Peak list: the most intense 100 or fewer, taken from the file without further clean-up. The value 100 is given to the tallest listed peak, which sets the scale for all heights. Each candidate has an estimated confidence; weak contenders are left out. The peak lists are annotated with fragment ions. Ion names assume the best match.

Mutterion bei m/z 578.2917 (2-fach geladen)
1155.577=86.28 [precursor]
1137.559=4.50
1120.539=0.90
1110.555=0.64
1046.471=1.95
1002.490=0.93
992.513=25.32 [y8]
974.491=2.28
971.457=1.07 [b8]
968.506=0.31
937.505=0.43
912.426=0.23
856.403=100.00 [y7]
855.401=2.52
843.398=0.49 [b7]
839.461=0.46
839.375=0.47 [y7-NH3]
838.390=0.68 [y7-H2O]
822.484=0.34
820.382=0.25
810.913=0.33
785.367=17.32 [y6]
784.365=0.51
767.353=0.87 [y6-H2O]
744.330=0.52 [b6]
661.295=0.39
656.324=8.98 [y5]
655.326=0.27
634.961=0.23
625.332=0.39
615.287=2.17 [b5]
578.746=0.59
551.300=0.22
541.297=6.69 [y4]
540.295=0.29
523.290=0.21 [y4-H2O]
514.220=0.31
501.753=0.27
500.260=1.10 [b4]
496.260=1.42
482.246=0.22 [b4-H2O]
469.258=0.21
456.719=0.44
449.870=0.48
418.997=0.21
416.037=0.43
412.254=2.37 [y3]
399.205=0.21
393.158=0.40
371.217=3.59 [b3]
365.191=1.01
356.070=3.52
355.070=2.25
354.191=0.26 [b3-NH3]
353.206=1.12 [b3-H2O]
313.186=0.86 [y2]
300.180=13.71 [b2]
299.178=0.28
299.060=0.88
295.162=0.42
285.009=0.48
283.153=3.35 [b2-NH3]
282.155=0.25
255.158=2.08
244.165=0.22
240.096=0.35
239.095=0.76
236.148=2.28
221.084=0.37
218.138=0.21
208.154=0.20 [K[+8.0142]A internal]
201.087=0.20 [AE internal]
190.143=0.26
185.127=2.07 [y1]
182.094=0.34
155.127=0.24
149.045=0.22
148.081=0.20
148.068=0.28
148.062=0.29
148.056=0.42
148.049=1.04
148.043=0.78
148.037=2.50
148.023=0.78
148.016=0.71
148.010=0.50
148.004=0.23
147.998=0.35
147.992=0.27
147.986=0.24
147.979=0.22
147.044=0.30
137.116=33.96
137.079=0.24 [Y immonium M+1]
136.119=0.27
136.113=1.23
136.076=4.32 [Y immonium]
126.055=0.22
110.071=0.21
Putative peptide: YK[+8.0142]AEDEVQR[+10.0083] [0.99]
Mods: a heavy SILAC label on K2 and a heavy SILAC label on R9; Chemical formula: C36[13C]12H76N8[15N]6O18; Monoisotopic mass: 1154.5687 Da; Bond coverage: 8 of 8; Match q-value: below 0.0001; Measured neutral mass: 1154.569 Da; Order not shown by the fragments: none

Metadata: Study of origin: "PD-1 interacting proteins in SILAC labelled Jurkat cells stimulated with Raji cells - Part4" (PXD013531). organism=Homo sapiens. Recorded for this sample: strain: Jurkat T cells with heavy-labelled Raji B cells; material: PD-1-OST affinity-purified complexes from cell lysate; extract: Strep-Tactin affinity purification. The protease used was trypsin. Data acquired on Orbitrap Fusion Lumos. The software merged each recognised isotope cluster into one peak at charge 1.